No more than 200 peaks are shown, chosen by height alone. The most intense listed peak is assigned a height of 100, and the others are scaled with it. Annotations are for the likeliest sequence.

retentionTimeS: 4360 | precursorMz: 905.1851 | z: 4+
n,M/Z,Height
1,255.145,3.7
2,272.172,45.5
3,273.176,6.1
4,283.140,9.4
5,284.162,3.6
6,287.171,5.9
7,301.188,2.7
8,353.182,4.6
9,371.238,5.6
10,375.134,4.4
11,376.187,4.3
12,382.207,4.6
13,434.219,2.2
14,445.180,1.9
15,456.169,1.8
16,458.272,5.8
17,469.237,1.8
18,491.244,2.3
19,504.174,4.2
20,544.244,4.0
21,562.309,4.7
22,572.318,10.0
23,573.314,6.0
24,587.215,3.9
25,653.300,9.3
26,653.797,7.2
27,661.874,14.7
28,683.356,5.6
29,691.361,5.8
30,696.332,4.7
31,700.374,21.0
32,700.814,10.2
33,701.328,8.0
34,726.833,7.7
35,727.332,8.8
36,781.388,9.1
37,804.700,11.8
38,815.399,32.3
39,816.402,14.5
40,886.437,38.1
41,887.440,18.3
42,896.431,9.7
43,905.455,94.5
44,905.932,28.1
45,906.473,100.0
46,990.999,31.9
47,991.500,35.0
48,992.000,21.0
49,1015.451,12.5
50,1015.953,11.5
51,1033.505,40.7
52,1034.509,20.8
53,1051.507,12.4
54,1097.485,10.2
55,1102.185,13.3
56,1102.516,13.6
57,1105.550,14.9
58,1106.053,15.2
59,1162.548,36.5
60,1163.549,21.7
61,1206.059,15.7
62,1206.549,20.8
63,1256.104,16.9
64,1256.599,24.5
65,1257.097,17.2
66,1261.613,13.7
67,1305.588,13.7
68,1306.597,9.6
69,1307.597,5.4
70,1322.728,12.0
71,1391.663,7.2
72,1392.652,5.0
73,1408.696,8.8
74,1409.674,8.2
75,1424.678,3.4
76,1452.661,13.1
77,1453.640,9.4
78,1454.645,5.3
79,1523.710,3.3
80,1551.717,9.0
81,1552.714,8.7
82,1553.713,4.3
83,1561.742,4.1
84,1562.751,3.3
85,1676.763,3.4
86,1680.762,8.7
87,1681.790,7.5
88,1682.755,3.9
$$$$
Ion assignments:
  434.219 y3
  562.309 y4
  691.361 y5
  696.332 y11²⁺
  700.814 b14²⁺
  781.388 y13²⁺
  886.437 y15-H2O²⁺
  1051.507 y18-NH3²⁺
  1391.663 y11
  1561.742 y13
  1562.751 y13 M+1
  1676.763 y14
Match: GSGLSMSAARSEHEVSEIIDGLSEQENLEKQMR (prob. 60%); alternatively none of these (prob. 40%)
Observed mass: 3616.711 Da

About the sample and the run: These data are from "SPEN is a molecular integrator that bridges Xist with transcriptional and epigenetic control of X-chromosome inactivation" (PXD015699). The origin of the sample is Mus musculus. Peptides were generated by digestion with trypsin. MS2 spectra: HCD, acquired on Q Exactive HF-X.